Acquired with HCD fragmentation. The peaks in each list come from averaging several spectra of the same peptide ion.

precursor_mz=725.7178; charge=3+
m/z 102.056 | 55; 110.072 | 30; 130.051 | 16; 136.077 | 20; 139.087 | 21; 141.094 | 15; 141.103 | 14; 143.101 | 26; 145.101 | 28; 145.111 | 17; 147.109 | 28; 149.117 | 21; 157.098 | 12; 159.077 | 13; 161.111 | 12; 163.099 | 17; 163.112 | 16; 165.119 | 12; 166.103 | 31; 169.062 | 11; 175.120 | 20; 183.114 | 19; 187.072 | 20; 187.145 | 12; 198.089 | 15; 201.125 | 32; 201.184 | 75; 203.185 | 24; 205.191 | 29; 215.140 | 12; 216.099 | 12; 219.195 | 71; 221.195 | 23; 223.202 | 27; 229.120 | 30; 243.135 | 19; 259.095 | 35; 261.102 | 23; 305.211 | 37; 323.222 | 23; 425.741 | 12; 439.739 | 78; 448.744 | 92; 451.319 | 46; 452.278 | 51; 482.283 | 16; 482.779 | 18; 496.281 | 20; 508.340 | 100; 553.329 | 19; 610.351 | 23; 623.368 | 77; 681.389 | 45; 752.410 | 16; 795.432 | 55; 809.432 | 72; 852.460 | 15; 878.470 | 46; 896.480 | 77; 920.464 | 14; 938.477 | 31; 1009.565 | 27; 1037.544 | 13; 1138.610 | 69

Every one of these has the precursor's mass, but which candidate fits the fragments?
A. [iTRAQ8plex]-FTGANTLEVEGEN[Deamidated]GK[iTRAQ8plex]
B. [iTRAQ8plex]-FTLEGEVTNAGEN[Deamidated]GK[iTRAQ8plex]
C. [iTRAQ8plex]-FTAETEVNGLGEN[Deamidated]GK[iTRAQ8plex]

[iTRAQ8plex]-FTGANTLEVEGEN[Deamidated]GK[iTRAQ8plex], choice A. Count the b and y ions that match: 15 for A, 9 for B and 7 for C.

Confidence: confident
Peak annotations: 102.056 imm. E, 305.211 cleaved tag, 451.319 y(1), 452.278 b(1), 508.340 y(2), 553.329 b(2), 610.351 b(3), 623.368 y(3), 681.389 b(4), 752.410 y(4), 795.432 b(5), 809.432 y(5), 878.470 b(6)-18, 896.480 b(6), 920.464 y(6)-18, 938.477 y(6), 1009.565 b(7), 1037.544 y(7), 1138.610 b(8)